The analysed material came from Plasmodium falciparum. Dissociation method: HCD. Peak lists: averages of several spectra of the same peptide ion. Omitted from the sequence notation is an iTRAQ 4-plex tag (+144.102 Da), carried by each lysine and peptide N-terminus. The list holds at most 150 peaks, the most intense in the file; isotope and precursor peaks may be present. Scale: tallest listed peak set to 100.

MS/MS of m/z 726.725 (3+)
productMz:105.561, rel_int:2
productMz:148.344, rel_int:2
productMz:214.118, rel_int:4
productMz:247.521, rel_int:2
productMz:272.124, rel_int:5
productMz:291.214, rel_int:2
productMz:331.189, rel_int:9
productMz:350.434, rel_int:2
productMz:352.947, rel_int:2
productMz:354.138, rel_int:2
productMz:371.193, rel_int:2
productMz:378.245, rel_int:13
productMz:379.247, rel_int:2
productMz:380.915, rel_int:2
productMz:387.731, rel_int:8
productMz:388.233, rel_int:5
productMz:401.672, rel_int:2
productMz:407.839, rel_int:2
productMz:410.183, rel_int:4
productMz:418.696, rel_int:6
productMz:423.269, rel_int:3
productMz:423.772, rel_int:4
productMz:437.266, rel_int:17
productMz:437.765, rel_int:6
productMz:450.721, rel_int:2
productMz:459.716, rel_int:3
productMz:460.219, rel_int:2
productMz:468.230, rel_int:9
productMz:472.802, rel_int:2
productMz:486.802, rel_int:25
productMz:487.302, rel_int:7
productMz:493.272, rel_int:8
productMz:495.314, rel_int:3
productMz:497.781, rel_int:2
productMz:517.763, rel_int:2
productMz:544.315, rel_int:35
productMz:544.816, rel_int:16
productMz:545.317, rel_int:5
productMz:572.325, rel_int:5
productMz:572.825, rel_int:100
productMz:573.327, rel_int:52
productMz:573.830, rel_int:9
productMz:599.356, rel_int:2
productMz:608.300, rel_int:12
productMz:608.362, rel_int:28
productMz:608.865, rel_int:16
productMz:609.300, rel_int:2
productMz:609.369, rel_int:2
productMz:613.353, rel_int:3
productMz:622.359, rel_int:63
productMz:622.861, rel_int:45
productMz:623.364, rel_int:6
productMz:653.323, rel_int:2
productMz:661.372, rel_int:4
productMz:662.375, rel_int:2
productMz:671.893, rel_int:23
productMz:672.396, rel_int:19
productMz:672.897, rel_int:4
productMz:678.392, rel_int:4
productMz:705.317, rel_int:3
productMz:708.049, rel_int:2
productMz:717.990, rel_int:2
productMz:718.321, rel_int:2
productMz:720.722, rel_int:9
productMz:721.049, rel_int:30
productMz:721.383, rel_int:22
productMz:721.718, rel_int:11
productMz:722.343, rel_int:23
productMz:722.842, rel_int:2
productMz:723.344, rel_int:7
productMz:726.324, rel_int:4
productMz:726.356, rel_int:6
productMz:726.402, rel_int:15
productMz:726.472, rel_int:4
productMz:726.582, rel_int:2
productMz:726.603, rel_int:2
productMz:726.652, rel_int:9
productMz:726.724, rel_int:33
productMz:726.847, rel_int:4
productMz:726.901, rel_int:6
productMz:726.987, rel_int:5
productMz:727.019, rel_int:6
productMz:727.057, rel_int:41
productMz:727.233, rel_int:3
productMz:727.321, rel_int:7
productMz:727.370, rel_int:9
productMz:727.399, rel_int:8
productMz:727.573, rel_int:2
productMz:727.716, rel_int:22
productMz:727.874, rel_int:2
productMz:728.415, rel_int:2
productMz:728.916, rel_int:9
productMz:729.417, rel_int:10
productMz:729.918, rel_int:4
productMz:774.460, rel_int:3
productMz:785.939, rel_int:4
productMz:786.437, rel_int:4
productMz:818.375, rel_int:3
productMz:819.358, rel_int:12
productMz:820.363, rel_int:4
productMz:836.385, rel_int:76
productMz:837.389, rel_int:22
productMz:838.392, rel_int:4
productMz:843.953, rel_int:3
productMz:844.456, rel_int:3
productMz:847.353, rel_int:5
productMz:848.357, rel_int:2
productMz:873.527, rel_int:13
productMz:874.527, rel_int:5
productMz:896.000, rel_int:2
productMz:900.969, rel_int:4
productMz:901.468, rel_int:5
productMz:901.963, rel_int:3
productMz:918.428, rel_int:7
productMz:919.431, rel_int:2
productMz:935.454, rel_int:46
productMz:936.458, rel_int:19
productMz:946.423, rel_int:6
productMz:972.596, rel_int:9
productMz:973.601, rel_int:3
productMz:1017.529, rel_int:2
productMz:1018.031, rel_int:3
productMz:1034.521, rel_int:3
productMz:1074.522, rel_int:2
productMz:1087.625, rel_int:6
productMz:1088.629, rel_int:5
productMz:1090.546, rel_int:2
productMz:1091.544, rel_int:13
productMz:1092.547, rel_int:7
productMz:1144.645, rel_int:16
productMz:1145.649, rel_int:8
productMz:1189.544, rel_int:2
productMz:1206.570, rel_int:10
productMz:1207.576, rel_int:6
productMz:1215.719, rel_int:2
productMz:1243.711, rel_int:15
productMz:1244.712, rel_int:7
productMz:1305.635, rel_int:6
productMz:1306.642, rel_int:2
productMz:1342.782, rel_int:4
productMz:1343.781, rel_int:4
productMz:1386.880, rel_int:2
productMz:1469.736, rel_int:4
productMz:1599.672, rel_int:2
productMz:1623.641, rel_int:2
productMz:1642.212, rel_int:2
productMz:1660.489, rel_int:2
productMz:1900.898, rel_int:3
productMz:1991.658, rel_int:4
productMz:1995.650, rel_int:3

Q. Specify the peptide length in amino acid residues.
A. Its length is 16 residues.

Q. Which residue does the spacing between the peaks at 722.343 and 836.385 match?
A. The residue mass of asparagine (N) is 114.043, which matches the gap of 114.042.

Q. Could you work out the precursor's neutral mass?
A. From (m/z − 1.00728) × 3 we get 2177.153 Da.

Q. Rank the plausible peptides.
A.
1. EKDIVVDGVVNNDDSK (prob. 0.95)

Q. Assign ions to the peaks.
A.
* 572.825 = b8++
* 836.385 = y6+
* 622.359 = b9++
* 573.327 = b8++ isotope
* 935.454 = y7+
* 622.861 = b9++ isotope
* 544.315 = b7++
* 726.724 = parent+++
* 721.049 = parent-NH3+++
* 486.802 = b6++
* 722.343 = y5+
* 671.893 = b10++
* 721.383 = parent-NH3+++ isotope
* 837.389 = y6+ isotope
* 936.458 = y7+ isotope
* 672.396 = b10++ isotope
* 437.266 = b5++
* 1144.645 = b8+
* 544.816 = b7++ isotope
* 1243.711 = b9+
* 873.527 = b5+
* 1091.544 = y9+
* 378.245 = y2+
* 608.300 = y4+
* 819.358 = y6-NH3+
* 721.718 = parent-NH3+++ 2nd isotope
* 1206.570 = y10+
* 729.417 = b11++ isotope
* 720.722 = parent-H2O+++
* 573.830 = b8++ 2nd isotope
* 972.596 = b6+
* 468.230 = y7++
* 331.189 = b3++
* 728.916 = b11++
* 493.272 = y3+
* 387.731 = b4++
* 1145.649 = b8+ isotope
* 487.302 = b6++ isotope
* 1244.712 = b9+ isotope
* 918.428 = y7-NH3+
* 1092.547 = y9+ isotope
* 723.344 = y5+ isotope
* 1087.625 = b7+
* 437.765 = b5++ isotope
* 418.696 = y6++
* 623.364 = b9++ 2nd isotope
* 1207.576 = y10+ isotope
* 1305.635 = y11+
* 545.317 = b7++ 2nd isotope
* 874.527 = b5+ isotope
* 901.468 = b14++ isotope
* 388.233 = internal-KD
* 272.124 = internal-VDG
* 1088.629 = b7+ isotope
* 900.969 = b14++
* 820.363 = y6-NH3+ isotope
* 672.897 = b10++ 2nd isotope
* 1342.782 = b10+
* 838.392 = y6+ 2nd isotope
* 214.118 = internal-VN
* 661.372 = b3+
* 410.183 = y6-NH3++
* 1343.781 = b10+ isotope
* 729.918 = b11++ 2nd isotope
* 786.437 = b12++ isotope
* 785.939 = b12++
* 973.601 = b6+ isotope
* 901.963 = b14++ 2nd isotope
* 774.460 = b4+
* 705.317 = y5-NH3+
* 459.716 = y7-NH3++
* 1034.521 = y8+
* 818.375 = y6-H2O+
* 613.353 = b9-H2O++
* 919.431 = y7-NH3+ isotope
* 371.193 = internal-VVDG
* 1074.522 = y9-NH3+
* 1215.719 = a9+
* 609.300 = y4+ isotope
* 379.247 = y2+ isotope
* 1306.642 = y11+ isotope
* 291.214 = y1+
* 460.219 = y7-NH3++ isotope
* 1189.544 = y10-NH3+
* 653.323 = y11++
* 662.375 = b3+ isotope
* 517.763 = y8++

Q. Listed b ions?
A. b3, b4, b5, b6, b7, b8, b9, b10, b11, b12 and b14.

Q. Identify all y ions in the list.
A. y1, y2, y3, y4, y5, y6, y7, y8, y9, y10 and y11.

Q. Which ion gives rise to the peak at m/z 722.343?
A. m/z 722.343 is due to y5+, that is, the last 5 residues (NDDSK), charge 1+.